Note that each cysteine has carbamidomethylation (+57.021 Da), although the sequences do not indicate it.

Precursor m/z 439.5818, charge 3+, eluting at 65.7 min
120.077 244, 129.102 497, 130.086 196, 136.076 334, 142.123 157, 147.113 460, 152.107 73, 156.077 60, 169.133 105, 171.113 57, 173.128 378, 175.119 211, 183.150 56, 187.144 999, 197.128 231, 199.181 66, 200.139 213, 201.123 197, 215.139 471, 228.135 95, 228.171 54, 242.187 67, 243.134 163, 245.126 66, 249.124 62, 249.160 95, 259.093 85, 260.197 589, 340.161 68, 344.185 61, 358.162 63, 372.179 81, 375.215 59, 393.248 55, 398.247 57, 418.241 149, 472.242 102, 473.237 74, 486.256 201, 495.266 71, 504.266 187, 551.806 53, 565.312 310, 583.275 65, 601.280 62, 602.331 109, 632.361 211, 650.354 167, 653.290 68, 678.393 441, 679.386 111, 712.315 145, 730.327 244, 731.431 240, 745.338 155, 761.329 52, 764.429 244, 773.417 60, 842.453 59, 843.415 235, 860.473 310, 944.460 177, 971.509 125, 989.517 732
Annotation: {"y(1)": 147.113, "y(2)": 260.197, "y(4)": 504.266, "y(5)": 632.361, "y(6)": 731.431, "y(7)": 860.473, "y(8)": 989.517, "y(8)++": 495.266, "y(9)++": 551.806, "y(10)++": 602.331, "b(2)": 215.139, "y(1)-H2O": 129.102, "y(1)-NH3": 130.086, "y(2)-H2O": 242.187, "y(4)-H2O": 486.256, "y(8)-H2O": 971.509, "b(2)-H2O": 197.128, "a(2)": 187.144, "internal-VK": 228.171, "internal-IE": 243.134, "internal-EE": 259.093, "internal-EEV": 358.162, "internal-IEE": 372.179, "internal-VKED": 472.242}
Leading candidate: LTIEEVKEDIK
ID confidence: likely
Lower-ranked matches: LTLEEVKEDIK - unlikely
I/L variants: identical fragment masses.
Neutral mass: 1315.724 Da

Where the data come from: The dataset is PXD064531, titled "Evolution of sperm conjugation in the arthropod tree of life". Sample conditions: organism: Cuerna striata; material: spermatostyles (pooled from several males); extract: SDS-PAGE gel slice, in-gel tryptic digest; fraction: gel slice 2. Digested with trypsin. The measurements were made on Orbitrap Fusion Lumos.